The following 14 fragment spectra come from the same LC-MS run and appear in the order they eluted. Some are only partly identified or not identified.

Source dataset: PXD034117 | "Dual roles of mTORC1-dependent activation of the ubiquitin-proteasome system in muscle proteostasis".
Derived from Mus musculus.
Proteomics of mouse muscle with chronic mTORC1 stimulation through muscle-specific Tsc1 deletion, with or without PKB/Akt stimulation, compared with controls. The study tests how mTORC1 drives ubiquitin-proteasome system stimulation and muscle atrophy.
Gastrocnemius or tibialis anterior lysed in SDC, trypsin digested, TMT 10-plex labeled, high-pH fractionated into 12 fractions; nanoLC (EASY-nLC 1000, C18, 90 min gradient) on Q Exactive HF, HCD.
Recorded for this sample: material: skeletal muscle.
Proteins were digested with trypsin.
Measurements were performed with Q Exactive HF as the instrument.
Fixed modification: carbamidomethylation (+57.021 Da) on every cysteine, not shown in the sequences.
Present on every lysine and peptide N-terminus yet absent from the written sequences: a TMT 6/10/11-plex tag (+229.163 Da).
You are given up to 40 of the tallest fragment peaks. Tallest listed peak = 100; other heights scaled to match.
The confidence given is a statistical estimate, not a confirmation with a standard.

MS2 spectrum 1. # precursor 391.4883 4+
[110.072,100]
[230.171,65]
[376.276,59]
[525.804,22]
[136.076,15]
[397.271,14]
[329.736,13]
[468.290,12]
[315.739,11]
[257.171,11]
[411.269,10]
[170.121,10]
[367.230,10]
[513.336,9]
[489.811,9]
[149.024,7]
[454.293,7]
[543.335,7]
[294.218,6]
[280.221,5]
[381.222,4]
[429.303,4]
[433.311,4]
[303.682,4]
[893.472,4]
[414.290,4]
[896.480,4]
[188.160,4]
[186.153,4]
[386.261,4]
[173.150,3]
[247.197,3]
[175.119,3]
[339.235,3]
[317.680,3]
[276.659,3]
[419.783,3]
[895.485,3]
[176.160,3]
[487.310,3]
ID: KAYNDHK
Assignment confidence: 0.99
Alternative assignments: none in contention
Modifications: only the fixed ones | Precursor mass error: +3.6 ppm | Bond coverage: 6 of 6 | From protein: Nebulin (Neb, A0A571BF58) | Residues whose order the peaks leave open: none
Peak assignments:
110.072 imm(H)
230.171 intact tag
376.276 y1
525.804 b5²⁺
136.076 imm(Y)
329.736 b2²⁺
468.290 b4²⁺
257.171 y2²⁺
411.269 b3²⁺
513.336 y2
294.218 b1²⁺

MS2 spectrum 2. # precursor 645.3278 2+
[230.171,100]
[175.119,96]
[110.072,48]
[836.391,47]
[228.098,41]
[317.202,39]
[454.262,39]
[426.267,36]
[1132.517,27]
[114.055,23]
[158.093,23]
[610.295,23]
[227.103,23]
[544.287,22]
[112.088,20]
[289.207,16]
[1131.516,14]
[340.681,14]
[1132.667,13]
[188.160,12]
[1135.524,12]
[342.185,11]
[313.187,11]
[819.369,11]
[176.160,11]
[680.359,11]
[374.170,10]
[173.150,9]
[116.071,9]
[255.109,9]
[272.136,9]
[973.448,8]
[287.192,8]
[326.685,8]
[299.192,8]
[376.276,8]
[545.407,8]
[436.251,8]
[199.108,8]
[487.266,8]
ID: SHPEFSSNR
Assignment confidence: 0.99
Alternative assignments: none in contention
Modifications: only the fixed ones | Precursor mass error: +3.7 ppm | Bond coverage: 4 of 8 | From protein: Ubiquitin carboxyl-terminal hydrolase 13 (Usp13, Q5BKP2) | Residues whose order the peaks leave open: P3-E4, F5-N8
Peak assignments:
230.171 intact tag
175.119 y1
110.072 imm(H)
836.391 y7
317.202 b1
454.262 b2
426.267 a2
158.093 y1-NH3
610.295 y5
227.103 internal-PE
112.088 imm(R-NH3)
289.207 a1
340.681 b4²⁺
819.369 y7-NH3
680.359 b4
374.170 internal-PEF
272.136 y2-NH3
973.448 y8
436.251 b2-H2O
199.108 internal-PE-CO

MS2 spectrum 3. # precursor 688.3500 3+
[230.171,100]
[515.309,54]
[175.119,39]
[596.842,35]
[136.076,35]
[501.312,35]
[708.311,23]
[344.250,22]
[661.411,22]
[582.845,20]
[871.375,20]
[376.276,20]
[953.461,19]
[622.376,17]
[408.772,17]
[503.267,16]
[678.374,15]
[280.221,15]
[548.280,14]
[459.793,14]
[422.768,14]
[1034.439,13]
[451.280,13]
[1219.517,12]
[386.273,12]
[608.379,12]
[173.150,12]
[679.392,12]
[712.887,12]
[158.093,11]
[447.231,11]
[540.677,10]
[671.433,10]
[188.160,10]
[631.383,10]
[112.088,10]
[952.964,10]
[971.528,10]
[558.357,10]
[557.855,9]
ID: KQEGQYYCTASNR
Assignment confidence: 0.90
Alternative assignments: none in contention
Modifications: only the fixed ones | Precursor mass error: -1.3 ppm | Bond coverage: 8 of 12 | From protein: Platelet endothelial cell adhesion molecule (Pecam1, Q08481) | Residues whose order the peaks leave open: K1-E3, A10-N12
Peak assignments:
230.171 intact tag
515.309 b5²⁺
175.119 y1
596.842 b6²⁺
136.076 imm(Y)
708.311 y6
871.375 y7
678.374 b7²⁺
548.280 y5
422.768 b3²⁺
1034.439 y8
451.280 b4²⁺
1219.517 y10
158.093 y1-NH3
447.231 y4
112.088 imm(R-NH3)

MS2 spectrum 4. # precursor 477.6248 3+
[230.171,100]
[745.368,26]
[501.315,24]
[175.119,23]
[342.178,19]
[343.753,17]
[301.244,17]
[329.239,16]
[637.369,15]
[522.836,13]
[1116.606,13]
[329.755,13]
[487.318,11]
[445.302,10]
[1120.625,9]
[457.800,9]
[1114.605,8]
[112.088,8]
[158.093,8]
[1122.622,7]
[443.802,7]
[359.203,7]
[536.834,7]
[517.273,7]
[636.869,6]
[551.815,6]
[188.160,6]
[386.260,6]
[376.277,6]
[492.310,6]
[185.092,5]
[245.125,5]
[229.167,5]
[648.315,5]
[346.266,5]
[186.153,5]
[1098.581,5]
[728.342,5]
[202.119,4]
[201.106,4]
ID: VKPMSAPSR
Assignment confidence: 0.99
Alternative assignments: none in contention
Modifications: only the fixed ones | Precursor mass error: +3.1 ppm | Bond coverage: 7 of 8 | From protein: Microtubule-associated protein 4 (Map4, P27546) | Residues whose order the peaks leave open: P7-S8
Peak assignments:
230.171 intact tag
745.368 y7
501.315 b5²⁺
175.119 y1
342.178 y3-NH3
343.753 b2²⁺
301.244 a1
329.239 b1
457.800 b4²⁺
112.088 imm(R-NH3)
158.093 y1-NH3
359.203 y3
536.834 b6²⁺
517.273 y5
551.815 y8²⁺
492.310 b5-H2O²⁺
185.092 internal-PS
245.125 y2-NH3
648.315 y6
728.342 y7-NH3

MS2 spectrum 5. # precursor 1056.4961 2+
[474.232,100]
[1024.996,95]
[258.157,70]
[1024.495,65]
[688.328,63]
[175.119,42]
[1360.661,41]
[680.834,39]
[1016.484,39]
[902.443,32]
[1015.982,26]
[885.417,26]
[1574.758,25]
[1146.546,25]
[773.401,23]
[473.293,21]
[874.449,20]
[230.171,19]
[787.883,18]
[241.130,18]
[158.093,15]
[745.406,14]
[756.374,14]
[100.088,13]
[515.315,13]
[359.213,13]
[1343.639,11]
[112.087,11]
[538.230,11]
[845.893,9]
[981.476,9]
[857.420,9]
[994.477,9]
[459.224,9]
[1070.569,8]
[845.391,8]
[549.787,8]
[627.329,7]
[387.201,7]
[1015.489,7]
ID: EREEEPVFDVDSEM(ox)R
Assignment confidence: 0.99
Alternative assignments: none in contention
Modifications: oxidation on M14 | Precursor mass error: +4.6 ppm | Bond coverage: 8 of 14 | From protein: Titin (Ttn, A2ASS6) | Residues whose order the peaks leave open: P6-V7, F8-D9, V10-D11, S12-M14
Peak assignments:
474.232 y4-CH4SO
1024.996 parent-CH4SO²⁺ M+1
258.157 y2-CH4SO
1024.495 parent-CH4SO²⁺
688.328 y6-CH4SO
175.119 y1
1360.661 b9
680.834 b9²⁺
902.443 b5
885.417 b5-NH3
1574.758 b11
1146.546 y10-CH4SO
773.401 b4
874.449 a5
230.171 intact tag
787.883 b11²⁺
158.093 y1-NH3
745.406 a4
756.374 b4-NH3
515.315 b2
359.213 b1
1343.639 b9-NH3
112.087 imm(R-NH3)
538.230 y4
459.224 internal-PVFD
549.787 b7²⁺
627.329 b3-NH3
387.201 y3-CH4SO

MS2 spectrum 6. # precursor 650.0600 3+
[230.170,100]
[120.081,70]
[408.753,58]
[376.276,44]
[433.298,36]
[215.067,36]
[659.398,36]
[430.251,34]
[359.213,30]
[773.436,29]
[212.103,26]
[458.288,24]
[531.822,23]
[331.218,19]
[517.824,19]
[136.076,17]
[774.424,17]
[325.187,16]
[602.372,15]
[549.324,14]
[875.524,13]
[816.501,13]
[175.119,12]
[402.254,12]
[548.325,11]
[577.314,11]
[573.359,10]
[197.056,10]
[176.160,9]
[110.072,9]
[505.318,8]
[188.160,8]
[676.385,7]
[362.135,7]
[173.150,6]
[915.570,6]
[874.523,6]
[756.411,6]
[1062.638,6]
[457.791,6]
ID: NKDVFIPQDGK
Assignment confidence: 0.90
Alternative assignments: none in contention
Modifications: only the fixed ones | Precursor mass error: +9.4 ppm | Bond coverage: 8 of 10 | From protein: Cysteine--tRNA ligase, cytoplasmic (Cars1, Q9ER72) | Residues whose order the peaks leave open: N1-D3
Peak assignments:
230.170 intact tag
120.081 imm(F)
408.753 b3²⁺
376.276 y1
433.298 y2
773.436 y5
458.288 b4²⁺
531.822 b5²⁺
816.501 b3
548.325 y3
676.385 y4
915.570 b4
756.411 y5-NH3
1062.638 b5

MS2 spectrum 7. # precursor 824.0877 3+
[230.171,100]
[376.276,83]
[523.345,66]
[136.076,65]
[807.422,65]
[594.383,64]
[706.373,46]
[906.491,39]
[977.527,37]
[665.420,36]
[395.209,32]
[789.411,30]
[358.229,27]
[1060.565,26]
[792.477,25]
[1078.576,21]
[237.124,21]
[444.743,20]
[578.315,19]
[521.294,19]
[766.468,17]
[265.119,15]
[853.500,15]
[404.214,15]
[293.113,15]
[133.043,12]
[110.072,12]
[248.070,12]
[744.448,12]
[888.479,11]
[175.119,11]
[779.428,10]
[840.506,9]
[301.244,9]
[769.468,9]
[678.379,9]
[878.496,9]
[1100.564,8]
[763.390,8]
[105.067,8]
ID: QYGQTVATYESCSTAAFK
Assignment confidence: 0.99
Alternative assignments: none in contention
Modifications: only the fixed ones | Precursor mass error: +6.5 ppm | Bond coverage: 15 of 17 | From protein: Carnitine O-palmitoyltransferase 2, mitochondrial (Cpt2, P52825) | Residues whose order the peaks leave open: Y9-E10, S11-C12
Peak assignments:
230.171 intact tag
376.276 y1
523.345 y2
136.076 imm(Y)
807.422 b5
594.383 y3
706.373 b4
906.491 b6
977.527 b7
665.420 y4
789.411 b5-H2O
358.229 b1
1060.565 b8-H2O
1078.576 b8
237.124 internal-TY-CO
578.315 b3
521.294 b2
766.468 y5
265.119 internal-TY
853.500 y6
293.113 internal-YE
133.043 imm(C(cam))
248.070 internal-SC
888.479 b6-H2O
779.428 a5
678.379 a4
878.496 a6
1100.564 y8

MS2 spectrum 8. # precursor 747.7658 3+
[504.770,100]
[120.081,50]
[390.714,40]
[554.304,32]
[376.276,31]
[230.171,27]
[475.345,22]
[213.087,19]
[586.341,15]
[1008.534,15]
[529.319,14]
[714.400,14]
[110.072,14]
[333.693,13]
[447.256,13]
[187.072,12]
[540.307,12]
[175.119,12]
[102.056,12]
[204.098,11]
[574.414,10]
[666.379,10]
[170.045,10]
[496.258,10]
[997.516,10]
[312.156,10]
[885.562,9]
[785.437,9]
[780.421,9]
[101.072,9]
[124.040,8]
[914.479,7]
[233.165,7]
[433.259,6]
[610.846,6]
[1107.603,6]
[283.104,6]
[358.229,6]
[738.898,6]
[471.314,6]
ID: QLDQAETVLEPDVVVK
Assignment confidence: 0.99
Alternative assignments: none in contention
Modifications: only the fixed ones | Precursor mass error: +3.8 ppm | Bond coverage: 10 of 15 | From protein: Selenoprotein S (Selenos, Q9BCZ4) | Residues whose order the peaks leave open: T7-E10, P11-V13
Peak assignments:
376.276 y1
230.171 intact tag
475.345 y2
586.341 b3
714.400 b4
102.056 imm(E)
574.414 y3
997.516 b7-H2O
312.156 internal-PDV
885.562 y6
785.437 b5
101.072 imm(Q)
914.479 b6
358.229 b1
471.314 b2

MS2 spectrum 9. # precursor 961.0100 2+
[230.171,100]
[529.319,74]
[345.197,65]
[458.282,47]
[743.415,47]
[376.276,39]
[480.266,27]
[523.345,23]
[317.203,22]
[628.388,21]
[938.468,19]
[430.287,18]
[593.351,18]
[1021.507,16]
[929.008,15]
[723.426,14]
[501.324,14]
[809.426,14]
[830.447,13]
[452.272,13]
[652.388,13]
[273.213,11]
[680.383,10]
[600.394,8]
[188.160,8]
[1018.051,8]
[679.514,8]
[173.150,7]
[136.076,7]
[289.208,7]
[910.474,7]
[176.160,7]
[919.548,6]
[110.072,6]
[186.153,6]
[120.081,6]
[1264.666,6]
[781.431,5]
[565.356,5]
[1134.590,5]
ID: SYLSEEM(ox)IAEFK
Assignment confidence: 0.99
Alternative assignments: none in contention
Modifications: oxidation on M7 | Precursor mass error: +5.1 ppm | Bond coverage: 10 of 11 | From protein: Troponin C, skeletal muscle (Tnnc2, P20801) | Residues whose order the peaks leave open: M7-I8
Peak assignments:
230.171 intact tag
376.276 y1
480.266 b2
523.345 y2
317.203 b1
938.468 b6
593.351 b3
1021.507 b7-CH4SO
929.008 parent-CH4SO²⁺
723.426 y4
809.426 b5
452.272 a2
652.388 y3
680.383 b4
136.076 imm(Y)
289.208 a1
910.474 a6
919.548 y6-CH4SO
120.081 imm(F)
1264.666 y9-CH4SO
781.431 a5
565.356 a3
1134.590 b8-CH4SO

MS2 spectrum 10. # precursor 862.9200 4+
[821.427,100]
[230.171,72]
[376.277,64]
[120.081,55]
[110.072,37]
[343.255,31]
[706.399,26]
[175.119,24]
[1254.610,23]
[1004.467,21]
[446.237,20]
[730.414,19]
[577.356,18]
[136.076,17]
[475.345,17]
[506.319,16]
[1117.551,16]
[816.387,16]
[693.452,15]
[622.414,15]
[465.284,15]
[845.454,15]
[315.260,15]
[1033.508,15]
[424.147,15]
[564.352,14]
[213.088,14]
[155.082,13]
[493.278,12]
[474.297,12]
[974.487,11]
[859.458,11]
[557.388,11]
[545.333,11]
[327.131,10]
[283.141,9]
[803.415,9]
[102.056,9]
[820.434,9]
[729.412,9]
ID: IYAEDPDNNFMPGAGPLVHLSTPSADM(ox)STR
Assignment confidence: 0.35
Alternative assignments: IYAEDPDNNFM(ox)PGAGPLVHLSTPSADMSTR (0.20)
Same sequence; the site is what is uncertain.
Peak assignments (first sequence):
821.427 b5
230.171 intact tag
120.081 imm(F)
110.072 imm(H)
343.255 b1
706.399 b4
175.119 y1
1254.610 y12-CH4SO
1004.467 y10-CH4SO
446.237 y4-CH4SO
577.356 b3
136.076 imm(Y)
506.319 b2
1117.551 y11-CH4SO
816.387 y8-CH4SO
315.260 a1
1033.508 b7
213.088 internal-DP
155.082 internal-PG
493.278 internal-PGAGPL
327.131 internal-PDN
283.141 internal-PGAG
803.415 b5-H2O
102.056 imm(E)

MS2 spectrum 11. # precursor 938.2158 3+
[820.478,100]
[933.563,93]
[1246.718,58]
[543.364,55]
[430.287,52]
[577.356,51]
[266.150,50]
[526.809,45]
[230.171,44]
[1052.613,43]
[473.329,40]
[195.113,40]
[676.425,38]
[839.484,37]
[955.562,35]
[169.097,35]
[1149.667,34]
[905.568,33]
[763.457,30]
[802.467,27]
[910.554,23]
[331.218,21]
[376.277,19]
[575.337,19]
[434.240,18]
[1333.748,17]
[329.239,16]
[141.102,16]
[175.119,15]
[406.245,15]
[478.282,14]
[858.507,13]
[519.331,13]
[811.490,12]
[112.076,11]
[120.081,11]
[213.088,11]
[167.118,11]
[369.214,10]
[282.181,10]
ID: TVFVSGLPPAPALSPPPPSLDLAALR
Assignment confidence: 0.99
Alternative assignments: none in contention
Modifications: only the fixed ones | Precursor mass error: +5.5 ppm | Bond coverage: 15 of 25 | From protein: Large ribosomal subunit protein mL65 (Mrps30, Q9D0G0) | Residues whose order the peaks leave open: P8-L13, S19-D21, L22-L25
Peak assignments:
820.478 b6
933.563 b7
1246.718 y12
543.364 y5
430.287 b2
577.356 b3
266.150 internal-PPA
526.809 y10²⁺
230.171 intact tag
1052.613 y10
195.113 internal-PP
676.425 b4
955.562 y9
169.097 internal-PA
1149.667 y11
905.568 a7
763.457 b5
802.467 b6-H2O
331.218 b1
575.337 y11²⁺
434.240 internal-PPAPA
1333.748 y13
141.102 internal-PA-CO
175.119 y1
478.282 y9²⁺
858.507 y8
120.081 imm(F)
167.118 internal-PP-CO
369.214 internal-PALS
282.181 internal-PAL

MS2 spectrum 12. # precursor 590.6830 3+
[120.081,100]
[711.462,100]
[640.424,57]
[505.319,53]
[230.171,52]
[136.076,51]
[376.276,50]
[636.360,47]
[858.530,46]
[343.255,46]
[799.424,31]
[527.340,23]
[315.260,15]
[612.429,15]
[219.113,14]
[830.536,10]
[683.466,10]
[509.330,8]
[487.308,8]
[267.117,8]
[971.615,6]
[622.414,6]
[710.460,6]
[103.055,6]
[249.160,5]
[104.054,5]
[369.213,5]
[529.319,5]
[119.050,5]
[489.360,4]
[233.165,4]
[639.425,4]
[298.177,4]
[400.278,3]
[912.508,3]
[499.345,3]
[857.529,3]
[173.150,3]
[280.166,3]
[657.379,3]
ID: LPSLAFLYMEK
Assignment confidence: 0.99
Alternative assignments: none in contention
Modifications: only the fixed ones | Precursor mass error: +3.9 ppm | Bond coverage: 9 of 10 | From protein: Prolargin (Prelp, Q9JK53) | Residues whose order the peaks leave open: P2-S3
Peak assignments:
120.081 imm(F)
711.462 b5
640.424 b4
505.319 y2
230.171 intact tag
136.076 imm(Y)
376.276 y1
636.360 y3
858.530 b6
343.255 b1
799.424 y4
527.340 b3
315.260 a1
612.429 a4
219.113 internal-AF
830.536 a6
683.466 a5
509.330 b3-H2O
487.308 y2-H2O
971.615 b7
622.414 b4-H2O
104.054 imm(M)
369.213 internal-PSLA
298.177 internal-PSL
912.508 y5
499.345 a3
280.166 internal-PSL-H2O

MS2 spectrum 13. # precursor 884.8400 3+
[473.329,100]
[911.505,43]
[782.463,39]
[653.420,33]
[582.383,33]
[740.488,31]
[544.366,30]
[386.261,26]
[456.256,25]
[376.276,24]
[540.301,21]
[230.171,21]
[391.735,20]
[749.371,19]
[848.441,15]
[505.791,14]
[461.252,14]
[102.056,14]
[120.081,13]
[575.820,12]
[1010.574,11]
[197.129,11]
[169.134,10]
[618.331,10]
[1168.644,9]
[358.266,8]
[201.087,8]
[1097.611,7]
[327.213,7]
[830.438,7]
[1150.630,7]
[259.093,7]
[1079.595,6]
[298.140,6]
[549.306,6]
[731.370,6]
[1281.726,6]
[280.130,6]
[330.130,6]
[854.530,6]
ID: GVPVAEEVSALFAGELNPVAPK
Assignment confidence: 0.99
Alternative assignments: none in contention
Modifications: only the fixed ones | Precursor mass error: +1.6 ppm | Bond coverage: 14 of 21 | From protein: AP-3 complex subunit delta-1 (Ap3d1, O54774) | Residues whose order the peaks leave open: G1-V2, P3-V4, F12-L16, P18-V19
Peak assignments:
473.329 y2
911.505 b7
782.463 b6
653.420 b5
582.383 b4
740.488 y5
544.366 y3
386.261 b2
376.276 y1
230.171 intact tag
102.056 imm(E)
120.081 imm(F)
1010.574 b8
197.129 internal-VP
169.134 internal-VP-CO
1168.644 b10
358.266 a2
201.087 internal-AE
1097.611 b9
1150.630 b10-H2O
259.093 internal-EE
1079.595 b9-H2O
1281.726 b11
330.130 internal-AEE
854.530 y6
Looks chimeric with: TASEMVLADDNFSTIVAAVEEGR, 3+, precursor 885.45. Ions: b4 618.331, y7 731.370, b5 749.371, y8 830.438, b6 848.441

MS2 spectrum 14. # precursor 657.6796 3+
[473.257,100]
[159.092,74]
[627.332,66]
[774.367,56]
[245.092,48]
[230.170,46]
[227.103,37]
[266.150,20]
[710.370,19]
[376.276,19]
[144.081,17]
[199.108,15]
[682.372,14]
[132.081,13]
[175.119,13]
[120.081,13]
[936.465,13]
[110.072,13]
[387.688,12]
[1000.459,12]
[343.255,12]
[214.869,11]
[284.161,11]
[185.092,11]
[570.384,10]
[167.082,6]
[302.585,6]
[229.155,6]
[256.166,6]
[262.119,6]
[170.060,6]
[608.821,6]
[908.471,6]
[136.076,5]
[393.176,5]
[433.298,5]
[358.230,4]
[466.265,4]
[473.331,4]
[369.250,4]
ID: GADPGM(ox)PEPSVLSLLWG
Assignment confidence: 0.90
Alternative assignments: none in contention
Modifications: oxidation on M6 | Precursor mass error: +7.5 ppm | Bond coverage: 6 of 16 | From protein: Mitochondrial import receptor subunit TOM7 homolog (Tomm7, Q9D173) | Residues whose order the peaks leave open: G1-A2, P4-G5, P7-E8, P9-L15, W16-G17
Peak assignments:
473.257 b3
159.092 imm(W)
627.332 b5
774.367 b6
230.170 intact tag
227.103 internal-PE
266.150 internal-PSV-H2O
710.370 b6-CH4SO
199.108 internal-PE-CO
936.465 b8-CH4SO
1000.459 b8
284.161 internal-PSV
185.092 internal-PS
167.082 internal-PS-H2O
262.119 y2
358.230 b2